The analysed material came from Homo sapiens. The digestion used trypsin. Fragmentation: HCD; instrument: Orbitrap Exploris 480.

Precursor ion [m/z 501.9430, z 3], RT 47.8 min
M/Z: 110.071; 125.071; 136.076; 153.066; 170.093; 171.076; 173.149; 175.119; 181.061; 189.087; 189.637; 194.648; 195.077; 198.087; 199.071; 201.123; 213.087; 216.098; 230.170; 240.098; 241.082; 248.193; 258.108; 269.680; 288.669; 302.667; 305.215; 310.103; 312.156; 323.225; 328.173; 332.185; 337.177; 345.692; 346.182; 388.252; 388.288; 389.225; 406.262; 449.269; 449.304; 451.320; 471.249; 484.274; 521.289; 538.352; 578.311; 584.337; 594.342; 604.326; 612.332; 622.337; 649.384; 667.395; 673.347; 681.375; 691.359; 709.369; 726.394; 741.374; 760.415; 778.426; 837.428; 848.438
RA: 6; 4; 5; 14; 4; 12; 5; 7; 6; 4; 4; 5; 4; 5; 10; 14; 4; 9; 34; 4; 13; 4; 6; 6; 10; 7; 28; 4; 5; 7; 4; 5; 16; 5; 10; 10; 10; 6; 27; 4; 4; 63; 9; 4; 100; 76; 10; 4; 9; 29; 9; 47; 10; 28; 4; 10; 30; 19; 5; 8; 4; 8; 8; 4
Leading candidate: [TMTpro]-TDTSQESK[TMTpro]
ID confidence: almost certain, 99%
Precursor mass error: -0.1 ppm
Explained intensity: 64%
Neutral mass: 1502.807 Da
Interpreted peaks:
* 171.076 = int TS-H2O
* 189.087 = int TS
* 198.087 = int SQ-H2O
* 216.098 = int SQ
* 240.098 = int QE-H2O
* 258.108 = int QE
* 269.680 = y2^2+
* 305.215 = whole tag
* 389.225 = y4-H2O^2+
* 406.262 = b1
* 451.320 = y1
* 521.289 = b2
* 538.352 = y2
* 594.342 = a3
* 604.326 = b3-H2O
* 622.337 = b3
* 649.384 = y3-H2O
* 667.395 = y3
* 681.375 = a4
* 691.359 = b4-H2O
* 709.369 = b4
* 778.426 = y4-NH3
* 837.428 = b5